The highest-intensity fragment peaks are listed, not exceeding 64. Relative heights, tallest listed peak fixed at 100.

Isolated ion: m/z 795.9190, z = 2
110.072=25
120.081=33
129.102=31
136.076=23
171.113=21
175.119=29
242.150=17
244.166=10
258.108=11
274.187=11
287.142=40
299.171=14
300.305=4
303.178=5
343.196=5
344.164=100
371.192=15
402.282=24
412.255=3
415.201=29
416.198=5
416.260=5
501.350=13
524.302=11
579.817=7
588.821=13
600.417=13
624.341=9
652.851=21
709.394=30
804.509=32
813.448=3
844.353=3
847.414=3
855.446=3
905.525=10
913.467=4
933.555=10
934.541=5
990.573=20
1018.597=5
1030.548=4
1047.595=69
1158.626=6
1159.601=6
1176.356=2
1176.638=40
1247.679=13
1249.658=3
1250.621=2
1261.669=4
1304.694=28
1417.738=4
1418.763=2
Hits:
  (ac)-MLGAEGGEGFVVKVR 0.99
Molecular formula: C70H115N19O21S
Theoretical neutral mass: 1589.8236 Da
Precursor error: -0.1 ppm
Intensity explained: 79%
Bond coverage: 14 of 14
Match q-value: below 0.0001
Observed mass: 1589.823 Da
Peak assignments: 344.164: b3; 1047.595: y10; 1176.638: y11; 287.142: b2; 120.081: Imm-F; 804.509: y7; 709.394: y14 2+; 415.201: b4; 175.119: y1; 1304.694: y13; 402.282: y3; 171.113: int. LG; 652.851: y13 2+; 990.573: y9; 242.150: int. LGA; 371.192: int. LGAE; 501.350: y4; 588.821: y11 2+; 1247.679: y12; 600.417: y5; 258.108: int. GAE; 274.187: y2; 524.302: y10 2+; 933.555: y8; 624.341: y12 2+; 579.817: y11-H2O 2+; 1158.626: y11-H2O; 1159.601: y11-NH3; 844.353: b9

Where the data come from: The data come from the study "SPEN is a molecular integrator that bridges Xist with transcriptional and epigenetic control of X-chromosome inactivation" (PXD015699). The origin of the sample is Mus musculus. The sample: material: nuclear extract; extract: GFP-trap immunoprecipitate. Protein cleavage by trypsin. Setup: Q Exactive HF-X, HCD.